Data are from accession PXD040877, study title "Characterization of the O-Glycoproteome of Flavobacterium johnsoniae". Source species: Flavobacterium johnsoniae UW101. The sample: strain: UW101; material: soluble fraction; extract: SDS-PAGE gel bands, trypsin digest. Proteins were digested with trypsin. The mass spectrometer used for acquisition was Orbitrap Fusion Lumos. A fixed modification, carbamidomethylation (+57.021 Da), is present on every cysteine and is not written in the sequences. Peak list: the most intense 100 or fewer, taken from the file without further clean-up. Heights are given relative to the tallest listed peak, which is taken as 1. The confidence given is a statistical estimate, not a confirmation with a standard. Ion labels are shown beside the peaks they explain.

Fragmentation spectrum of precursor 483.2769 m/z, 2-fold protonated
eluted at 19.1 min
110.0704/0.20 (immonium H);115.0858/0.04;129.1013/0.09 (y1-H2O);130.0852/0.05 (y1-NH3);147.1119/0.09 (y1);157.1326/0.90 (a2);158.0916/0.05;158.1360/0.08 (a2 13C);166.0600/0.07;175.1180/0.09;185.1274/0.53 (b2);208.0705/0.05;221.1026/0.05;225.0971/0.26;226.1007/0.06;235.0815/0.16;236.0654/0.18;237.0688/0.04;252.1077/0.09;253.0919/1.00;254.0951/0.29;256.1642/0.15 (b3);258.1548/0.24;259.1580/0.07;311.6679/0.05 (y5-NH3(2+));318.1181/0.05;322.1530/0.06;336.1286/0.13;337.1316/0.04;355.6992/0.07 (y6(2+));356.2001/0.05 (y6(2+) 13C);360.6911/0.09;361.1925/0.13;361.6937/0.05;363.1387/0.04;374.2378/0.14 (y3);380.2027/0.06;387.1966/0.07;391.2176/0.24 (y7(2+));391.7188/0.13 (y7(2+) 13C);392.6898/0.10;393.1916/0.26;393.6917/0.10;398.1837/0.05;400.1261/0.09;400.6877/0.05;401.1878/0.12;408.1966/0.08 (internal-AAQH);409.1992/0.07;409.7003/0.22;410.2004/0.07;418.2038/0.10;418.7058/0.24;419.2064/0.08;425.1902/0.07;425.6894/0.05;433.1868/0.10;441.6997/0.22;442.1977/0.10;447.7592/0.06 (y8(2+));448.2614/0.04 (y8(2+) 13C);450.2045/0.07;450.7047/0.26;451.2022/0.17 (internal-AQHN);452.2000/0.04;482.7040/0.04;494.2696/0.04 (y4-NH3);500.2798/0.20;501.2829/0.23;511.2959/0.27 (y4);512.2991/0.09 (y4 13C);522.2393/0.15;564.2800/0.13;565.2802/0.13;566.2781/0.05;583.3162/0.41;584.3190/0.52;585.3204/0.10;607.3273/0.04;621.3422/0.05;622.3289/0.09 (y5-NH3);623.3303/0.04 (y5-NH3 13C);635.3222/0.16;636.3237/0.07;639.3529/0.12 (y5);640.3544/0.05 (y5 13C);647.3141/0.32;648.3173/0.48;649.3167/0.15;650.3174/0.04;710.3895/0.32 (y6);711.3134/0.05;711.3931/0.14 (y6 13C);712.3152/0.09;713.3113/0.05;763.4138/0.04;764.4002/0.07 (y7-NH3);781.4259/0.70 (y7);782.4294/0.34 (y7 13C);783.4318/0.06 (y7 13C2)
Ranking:
1) ALAAQHNLK 0.99
Modifications: none; Formula: C42H72N14O12; Monoisotopic mass: 964.5454 Da; Precursor mass error: -6.4 ppm; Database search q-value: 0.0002; From protein: Xylose isomerase domain protein TIM barrel (Fjoh_4214, A5FC43); Measured neutral mass: 964.539 Da; Order not fixed by the main ion series: N7-L8